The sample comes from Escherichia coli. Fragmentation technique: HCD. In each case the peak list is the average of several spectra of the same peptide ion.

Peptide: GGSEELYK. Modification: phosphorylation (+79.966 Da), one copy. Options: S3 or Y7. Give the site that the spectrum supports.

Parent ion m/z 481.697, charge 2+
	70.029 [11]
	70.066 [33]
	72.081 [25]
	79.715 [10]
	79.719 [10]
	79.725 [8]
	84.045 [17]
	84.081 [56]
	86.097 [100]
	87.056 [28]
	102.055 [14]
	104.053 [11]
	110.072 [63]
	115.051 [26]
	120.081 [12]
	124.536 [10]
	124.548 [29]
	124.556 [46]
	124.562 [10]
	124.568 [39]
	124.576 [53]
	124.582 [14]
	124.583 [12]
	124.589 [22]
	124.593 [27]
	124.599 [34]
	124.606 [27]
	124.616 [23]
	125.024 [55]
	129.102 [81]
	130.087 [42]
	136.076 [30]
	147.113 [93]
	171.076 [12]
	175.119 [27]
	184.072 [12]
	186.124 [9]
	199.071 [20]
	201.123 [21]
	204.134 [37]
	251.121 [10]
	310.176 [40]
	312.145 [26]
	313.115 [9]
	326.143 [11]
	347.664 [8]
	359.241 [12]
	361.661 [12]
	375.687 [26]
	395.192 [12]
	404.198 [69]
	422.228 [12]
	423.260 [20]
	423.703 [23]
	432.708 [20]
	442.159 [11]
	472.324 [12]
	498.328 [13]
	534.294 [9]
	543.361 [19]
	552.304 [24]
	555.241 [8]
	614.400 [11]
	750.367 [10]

The modification is assigned to S3: GGS(ph)EELYK. Ion evidence (y2 at 310.176, y3 at 423.260 and y4 at 552.304) fits S3, not Y7.

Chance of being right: 0.99
Peaks accounted for:
m/z 84.045: immonium E-H2O
m/z 84.081: immonium K-NH3
m/z 86.097: immonium L/I
m/z 87.056: a2
m/z 102.055: immonium E
m/z 115.051: b2
m/z 129.102: y1-H2O
m/z 130.087: y1-NH3
m/z 136.076: immonium Y
m/z 147.113: y1
m/z 184.072: b3-H3PO4
m/z 310.176: y2
m/z 313.115: b4-H3PO4
m/z 375.687: y6-H3PO4++
m/z 404.198: y7-H3PO4++
m/z 423.260: y3
m/z 432.708: precursor-H3PO4++
m/z 442.159: b5-H3PO4
m/z 534.294: y4-H2O
m/z 552.304: y4
m/z 555.241: b6-H3PO4
m/z 750.367: y6-H3PO4